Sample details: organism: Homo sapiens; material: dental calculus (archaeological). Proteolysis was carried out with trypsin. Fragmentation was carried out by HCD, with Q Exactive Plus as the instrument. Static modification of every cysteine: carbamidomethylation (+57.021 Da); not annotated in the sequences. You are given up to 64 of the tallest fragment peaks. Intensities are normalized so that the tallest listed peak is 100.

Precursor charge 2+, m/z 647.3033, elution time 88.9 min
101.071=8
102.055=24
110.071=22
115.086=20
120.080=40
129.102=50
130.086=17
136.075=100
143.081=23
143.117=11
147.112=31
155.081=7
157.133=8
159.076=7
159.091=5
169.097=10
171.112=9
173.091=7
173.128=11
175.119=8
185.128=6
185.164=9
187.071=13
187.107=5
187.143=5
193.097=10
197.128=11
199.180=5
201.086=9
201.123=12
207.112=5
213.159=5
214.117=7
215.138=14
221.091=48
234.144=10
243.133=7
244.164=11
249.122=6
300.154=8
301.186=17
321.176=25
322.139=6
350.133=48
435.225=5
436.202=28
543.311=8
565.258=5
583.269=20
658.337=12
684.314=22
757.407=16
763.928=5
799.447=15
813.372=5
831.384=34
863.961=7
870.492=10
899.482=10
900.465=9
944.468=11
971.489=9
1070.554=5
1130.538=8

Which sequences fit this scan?
YGEIFTFN[Deamidated]SSK - confident

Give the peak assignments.
y1 +K	147.112
y2 +S	234.144
y3 +S	321.176
y4 +N[Deamidated]	436.202
y5 +F	583.269
y6 +T	684.314
y7 +F	831.384
y8 +I	944.468
y10 +GE	1130.538
b2 +YG	221.091
b3 +E	350.133
y1-H2O	129.102
y1-NH3	130.086
y5-H2O	565.258
y7-H2O	813.372
a2	193.097
a3	322.139
internal GE-CO	159.076
internal GE	187.071
internal EI-CO	215.138
internal EI	243.133
internal FT	249.122
internal GEI	300.154
imm E	102.055
imm F	120.080
imm Y	136.075

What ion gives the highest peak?
m/z 136.075 is due to imm Y, that is, the immonium ion of tyrosine.